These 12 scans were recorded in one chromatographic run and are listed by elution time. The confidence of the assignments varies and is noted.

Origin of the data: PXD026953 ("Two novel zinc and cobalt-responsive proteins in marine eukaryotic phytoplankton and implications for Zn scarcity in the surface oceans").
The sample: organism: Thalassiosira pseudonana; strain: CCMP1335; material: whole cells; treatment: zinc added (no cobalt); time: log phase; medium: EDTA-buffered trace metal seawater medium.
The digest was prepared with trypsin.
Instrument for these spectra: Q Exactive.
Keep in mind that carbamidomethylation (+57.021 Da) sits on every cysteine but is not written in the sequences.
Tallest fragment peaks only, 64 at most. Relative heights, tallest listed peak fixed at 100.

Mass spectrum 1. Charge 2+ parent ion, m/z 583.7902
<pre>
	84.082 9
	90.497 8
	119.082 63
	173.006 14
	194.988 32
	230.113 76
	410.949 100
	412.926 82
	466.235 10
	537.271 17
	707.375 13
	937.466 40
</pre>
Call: TQTEAVATAM[+15.9949]K 90%
Source protein: Synthase of ATP synthase (THAPSDRAFT_29359, B8C8L2)
Fragment annotation: {"K-NH3 immonium": 84.08, "b2": 230.11, "y4": 466.24, "y5": 537.27, "y7": 707.38, "y9": 937.47}

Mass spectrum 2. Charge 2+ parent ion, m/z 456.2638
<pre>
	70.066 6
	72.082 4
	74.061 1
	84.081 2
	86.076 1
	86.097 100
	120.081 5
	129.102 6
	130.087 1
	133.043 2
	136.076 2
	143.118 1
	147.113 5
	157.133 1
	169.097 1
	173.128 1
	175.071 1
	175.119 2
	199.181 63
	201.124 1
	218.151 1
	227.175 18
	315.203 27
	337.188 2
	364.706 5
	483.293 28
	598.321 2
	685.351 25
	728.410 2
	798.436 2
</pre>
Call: LLSDPAPAK 99%
Source protein: Uncharacterized protein (THAPSDRAFT_9394, B8CB74)
Fragment annotation: {"P immonium": 70.07, "K-NH3 immonium": 84.08, "L/I immonium": 86.10, "y1-H2O": 129.10, "y1-NH3": 130.09, "y1": 147.11, "int(PA)": 169.10, "a2": 199.18, "y2-NH3": 201.12, "y2": 218.15, "b2": 227.18, "y3": 315.20, "int(PAPA)": 337.19, "y5": 483.29, "y6": 598.32, "y7": 685.35, "y8": 798.44}

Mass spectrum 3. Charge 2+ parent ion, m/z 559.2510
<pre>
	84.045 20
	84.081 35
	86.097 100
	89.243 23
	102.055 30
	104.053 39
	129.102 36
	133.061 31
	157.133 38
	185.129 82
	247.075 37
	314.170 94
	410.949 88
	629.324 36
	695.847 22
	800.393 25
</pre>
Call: MDAGNPDIER 90%
Source protein: Uncharacterized protein (THAPSDRAFT_25861, B8CGE1)
Fragment annotation: {"E-H2O immonium": 84.05, "L/I immonium": 86.10, "E immonium": 102.06, "M immonium": 104.05, "b2": 247.08, "y5": 629.32, "y7": 800.39}

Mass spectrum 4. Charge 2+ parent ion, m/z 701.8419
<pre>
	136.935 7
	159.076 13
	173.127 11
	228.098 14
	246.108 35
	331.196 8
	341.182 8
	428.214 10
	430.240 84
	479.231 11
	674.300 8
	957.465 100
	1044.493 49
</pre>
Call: TGSISPSVEDPSAR 90%
Fragment annotation: {"b2": 159.08, "b3-H2O": 228.10, "b3": 246.11, "b4-H2O": 341.18, "b5-H2O": 428.21, "y4": 430.24, "y9^2": 479.23, "y9": 957.47, "y10": 1044.49}

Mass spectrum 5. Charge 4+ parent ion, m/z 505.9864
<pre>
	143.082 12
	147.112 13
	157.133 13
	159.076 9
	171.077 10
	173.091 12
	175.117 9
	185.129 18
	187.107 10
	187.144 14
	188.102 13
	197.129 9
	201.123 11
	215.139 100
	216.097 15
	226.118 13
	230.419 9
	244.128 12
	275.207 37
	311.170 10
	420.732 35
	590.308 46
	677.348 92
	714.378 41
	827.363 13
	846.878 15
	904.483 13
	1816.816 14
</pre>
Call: NTLDDDEKADNISAEDKK 90%
Source protein: Heat shock protein/chaperone (hsp70_4, B8BWB9)
Fragment annotation: {"y1": 147.11, "int(SA)": 159.08, "y3-NH3^2": 187.11, "int(TL-CO)": 187.14, "a2": 188.10, "int(TL-H2O)": 197.13, "int(IS)": 201.12, "int(TL)": 215.14, "b2": 216.10, "int(DK)": 244.13, "y2": 275.21, "b3-H2O": 311.17, "y5": 590.31, "y6": 677.35, "y15^2": 846.88}

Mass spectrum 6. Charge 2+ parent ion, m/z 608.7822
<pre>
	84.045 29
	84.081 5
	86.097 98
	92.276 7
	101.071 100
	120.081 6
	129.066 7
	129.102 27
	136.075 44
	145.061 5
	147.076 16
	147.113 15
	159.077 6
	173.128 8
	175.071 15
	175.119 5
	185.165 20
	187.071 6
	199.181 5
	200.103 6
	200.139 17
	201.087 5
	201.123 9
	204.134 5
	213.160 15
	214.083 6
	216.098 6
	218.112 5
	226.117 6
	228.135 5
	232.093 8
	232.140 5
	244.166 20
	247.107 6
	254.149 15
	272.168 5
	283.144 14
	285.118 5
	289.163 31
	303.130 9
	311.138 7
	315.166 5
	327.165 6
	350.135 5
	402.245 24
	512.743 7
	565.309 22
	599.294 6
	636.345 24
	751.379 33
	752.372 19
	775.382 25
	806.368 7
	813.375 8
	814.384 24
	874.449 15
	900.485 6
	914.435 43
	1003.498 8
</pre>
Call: SSQYDAYLGGR 99%
Source protein: Heat shock protein belonging to the HSP70 family (HSP70_1, B8BQL0)
Fragment annotation: {"Q-NH3 immonium": 84.05, "L/I immonium": 86.10, "Q immonium": 101.07, "Y immonium": 136.08, "a2": 147.08, "int(DA-CO)": 159.08, "b2": 175.07, "y1": 175.12, "int(DA)": 187.07, "int(SQ)": 216.10, "int(LGG)": 228.14, "y2": 232.14, "b3-H2O": 285.12, "y3": 289.16, "b3": 303.13, "int(YDA)": 350.14, "y4": 402.25, "y9-H2O^2": 512.74, "y5": 565.31, "y6": 636.35, "y7": 751.38, "y8": 914.44}

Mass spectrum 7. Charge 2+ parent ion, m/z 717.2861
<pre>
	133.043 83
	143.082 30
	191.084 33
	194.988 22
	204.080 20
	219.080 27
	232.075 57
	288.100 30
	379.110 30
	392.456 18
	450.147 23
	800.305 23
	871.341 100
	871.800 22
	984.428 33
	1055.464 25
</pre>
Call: SMCAIAACCDFK 90%
Source protein: Uncharacterized protein (THAPS_25372, B5YLV5)
Fragment annotation: {"C(cam) immonium": 133.04, "int(AA)": 143.08, "a2": 191.08, "int(CA-CO)": 204.08, "b2": 219.08, "int(CA)": 232.08, "b3": 379.11, "b4": 450.15, "y6": 800.31, "y7": 871.34, "y8": 984.43, "y9": 1055.46}

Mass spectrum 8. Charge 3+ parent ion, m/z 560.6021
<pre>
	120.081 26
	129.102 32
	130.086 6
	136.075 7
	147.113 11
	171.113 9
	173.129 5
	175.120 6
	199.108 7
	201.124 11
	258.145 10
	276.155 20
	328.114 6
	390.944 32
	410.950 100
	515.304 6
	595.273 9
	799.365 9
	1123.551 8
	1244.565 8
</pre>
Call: TPDDKPLNGFGFDEK 90%
Fragment annotation: {"F immonium": 120.08, "y1-H2O": 129.10, "y1-NH3": 130.09, "y1": 147.11, "a2": 171.11, "b2": 199.11, "y2-H2O": 258.15, "y2": 276.16, "int(PDD)": 328.11, "y5": 595.27, "y7": 799.37, "y10": 1123.55}

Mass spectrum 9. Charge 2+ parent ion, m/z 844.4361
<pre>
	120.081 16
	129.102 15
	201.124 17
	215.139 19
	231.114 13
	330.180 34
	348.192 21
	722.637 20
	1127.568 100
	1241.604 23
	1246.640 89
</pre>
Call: FTVVNPSPDVDQTLR 60%
Fragment annotation: {"F immonium": 120.08, "int(TV)": 201.12, "int(TL)": 215.14, "b2-H2O": 231.11, "b3-H2O": 330.18, "b3": 348.19, "y10": 1127.57, "y11": 1241.60}

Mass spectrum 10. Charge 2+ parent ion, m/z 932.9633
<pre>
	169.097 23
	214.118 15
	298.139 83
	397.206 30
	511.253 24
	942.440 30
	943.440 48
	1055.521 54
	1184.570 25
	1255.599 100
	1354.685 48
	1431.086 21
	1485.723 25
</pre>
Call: VNPAEVAEINTYFQNR 90%
Source protein: Uncharacterized protein (THAPSDRAFT_25182, B8LCU9)
Fragment annotation: {"int(PA)": 169.10, "b2": 214.12, "int(PAE)": 298.14, "int(PAEV)": 397.21, "b5": 511.25, "y7": 942.44, "y8": 1055.52, "y9": 1184.57, "y10": 1255.60, "y11": 1354.69}

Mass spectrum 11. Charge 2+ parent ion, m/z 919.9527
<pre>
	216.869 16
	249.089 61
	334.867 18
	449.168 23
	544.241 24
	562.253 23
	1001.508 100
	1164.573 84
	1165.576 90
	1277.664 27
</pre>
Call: M[+15.9949]TAELIYPVAIEEGMR 90%
Fragment annotation: {"b2": 249.09, "b4": 449.17, "b5-H2O": 544.24, "b5": 562.25, "y9": 1001.51, "y10": 1164.57, "y10 13C": 1165.58, "y11": 1277.66}

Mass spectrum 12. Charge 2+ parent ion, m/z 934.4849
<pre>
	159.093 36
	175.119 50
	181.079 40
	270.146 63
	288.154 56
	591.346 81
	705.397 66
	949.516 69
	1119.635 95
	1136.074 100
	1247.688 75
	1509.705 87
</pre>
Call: SSIFDAGAGIMLNPTFVK 90%
Source protein: Glyceraldehyde-3-phosphate dehydrogenase (GAPD1, B8BQU2)
Fragment annotation: {"b3-H2O": 270.15, "b3": 288.15, "y5": 591.35, "y6": 705.40, "y8": 949.52, "y10": 1119.64, "y12": 1247.69}